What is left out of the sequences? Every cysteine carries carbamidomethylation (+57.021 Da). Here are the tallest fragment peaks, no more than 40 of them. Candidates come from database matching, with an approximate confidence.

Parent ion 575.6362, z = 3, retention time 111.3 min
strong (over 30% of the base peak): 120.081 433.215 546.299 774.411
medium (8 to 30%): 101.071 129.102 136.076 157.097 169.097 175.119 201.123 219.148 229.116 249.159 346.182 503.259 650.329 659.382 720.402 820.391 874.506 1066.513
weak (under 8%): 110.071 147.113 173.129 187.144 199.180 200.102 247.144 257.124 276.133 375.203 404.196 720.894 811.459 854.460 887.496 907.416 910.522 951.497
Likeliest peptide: VFQQFSTLDLISNGR
P(correct): 50%
Could also be: VFQQFSTLDLLSNGR [50%]
Observed mass: 1723.887 Da
What each peak is, assuming the first: 175.119 y1 | 346.182 y3 | 433.215 y4 | 546.299 y5 | 659.382 y6 | 774.411 y7 | 887.496 y8 | 247.144 b2 | 375.203 b3 | 503.259 b4 | 650.329 b5 | 951.497 b8 | 1066.513 b9 | 820.391 b7-H2O | 219.148 a2 | 173.129 int. IS-CO | 201.123 int. IS | 229.116 int. LD | 257.124 int. QQ | 276.133 int. FQ | 101.071 immonium Q | 120.081 immonium F

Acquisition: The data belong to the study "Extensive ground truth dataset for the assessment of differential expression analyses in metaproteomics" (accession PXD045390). Cleaved with trypsin. The measurements used Orbitrap Exploris 480 as the mass spectrometer and HCD for fragmentation.